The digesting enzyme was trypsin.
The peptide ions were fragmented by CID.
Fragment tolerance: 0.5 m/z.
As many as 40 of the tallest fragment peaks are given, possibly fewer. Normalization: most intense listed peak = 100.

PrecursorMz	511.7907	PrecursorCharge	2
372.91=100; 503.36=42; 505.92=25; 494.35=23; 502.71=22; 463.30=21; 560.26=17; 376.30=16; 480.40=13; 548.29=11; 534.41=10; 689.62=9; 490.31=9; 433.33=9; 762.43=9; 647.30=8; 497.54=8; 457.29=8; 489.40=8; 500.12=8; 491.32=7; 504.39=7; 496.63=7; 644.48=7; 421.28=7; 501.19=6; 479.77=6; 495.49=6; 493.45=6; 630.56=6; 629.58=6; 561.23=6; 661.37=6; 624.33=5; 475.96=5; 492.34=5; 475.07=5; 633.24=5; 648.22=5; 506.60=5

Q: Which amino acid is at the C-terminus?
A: Lysine, written K.

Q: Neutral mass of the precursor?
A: It is 1021.567 Da, since (m/z − 1.00728) × 2 gives that value.

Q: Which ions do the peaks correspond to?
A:
- 376.30: y1
- 463.30: y2
- 534.41: y3
- 372.91: y5++
- 560.26: b5
- 647.30: b6
- 502.71: precursor-H2O++
- 561.23: b5 M+1

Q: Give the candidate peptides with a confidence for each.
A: DYPLASK(+229.16), probability 0.95

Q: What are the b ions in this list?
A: b5 and b6.

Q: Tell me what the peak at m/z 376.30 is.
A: The ion at m/z 376.30 is y1, corresponding to the last residue (K), charge 1+.

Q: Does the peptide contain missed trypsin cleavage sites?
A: None present.